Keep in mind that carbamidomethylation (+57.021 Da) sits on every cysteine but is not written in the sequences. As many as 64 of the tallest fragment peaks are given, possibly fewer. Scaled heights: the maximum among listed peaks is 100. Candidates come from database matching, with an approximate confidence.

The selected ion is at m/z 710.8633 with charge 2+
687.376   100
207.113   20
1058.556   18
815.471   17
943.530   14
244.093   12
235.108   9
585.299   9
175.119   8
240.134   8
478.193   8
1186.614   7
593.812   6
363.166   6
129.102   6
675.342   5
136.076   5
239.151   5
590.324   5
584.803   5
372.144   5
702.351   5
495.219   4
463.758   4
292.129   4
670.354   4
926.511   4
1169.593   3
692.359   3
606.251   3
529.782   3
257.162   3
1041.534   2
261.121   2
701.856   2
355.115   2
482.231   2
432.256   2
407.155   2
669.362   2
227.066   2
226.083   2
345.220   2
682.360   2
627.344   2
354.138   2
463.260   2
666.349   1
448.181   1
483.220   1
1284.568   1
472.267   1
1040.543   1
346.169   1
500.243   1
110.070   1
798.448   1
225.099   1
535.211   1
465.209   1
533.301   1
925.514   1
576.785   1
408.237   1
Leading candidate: AYQDQKPGTSGLR
Est. probability: 99%
Modified residues: none | Molecular formula: C60H97N19O21 | Precursor error: +1.0 ppm | Backbone bonds with an ion: 11 of 12 | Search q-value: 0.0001 | Protein: Phosphoglucomutase-1 (PGM1, Q08DP0) | Organism: Bos taurus | Precursor neutral mass: 1419.712 Da | Stretches of unproven order: G11-L12
Peak annotations:
m/z 687.376: y7
m/z 207.113: a2
m/z 1058.556: y10
m/z 815.471: y8
m/z 943.530: y9
m/z 244.093: QD internal
m/z 235.108: b2
m/z 585.299: y11-NH3^2
m/z 175.119: y1
m/z 478.193: b4
m/z 1186.614: y11
m/z 593.812: y11^2
m/z 363.166: b3
m/z 675.342: y12^2
m/z 136.076: imm Y
m/z 590.324: y6
m/z 584.803: y11-H2O^2
m/z 702.351: precursor-NH3^2
m/z 463.758: y9-NH3^2
m/z 292.129: YQ internal
m/z 670.354: y7-NH3
m/z 926.511: y9-NH3
m/z 1169.593: y11-NH3
m/z 606.251: b5
m/z 529.782: y10^2
m/z 257.162: QK internal
m/z 1041.534: y10-NH3
m/z 701.856: precursor-H2O^2
m/z 432.256: y4
m/z 407.155: YQD internal
m/z 669.362: y7-H2O
m/z 345.220: y3
m/z 463.260: y9-H2O^2
m/z 472.267: y9^2
m/z 1040.543: y10-H2O
m/z 500.243: QDQK internal
m/z 798.448: y8-NH3
m/z 535.211: YQDQ internal
m/z 533.301: y5
m/z 925.514: y9-H2O
m/z 408.237: y8^2

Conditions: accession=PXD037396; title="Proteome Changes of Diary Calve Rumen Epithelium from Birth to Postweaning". Origin (species): Bos taurus. Experimental condition: strain: Holstein; material: rumen epithelium. Digestion: trypsin. The measurements used Q Exactive HF as the mass spectrometer and HCD for fragmentation.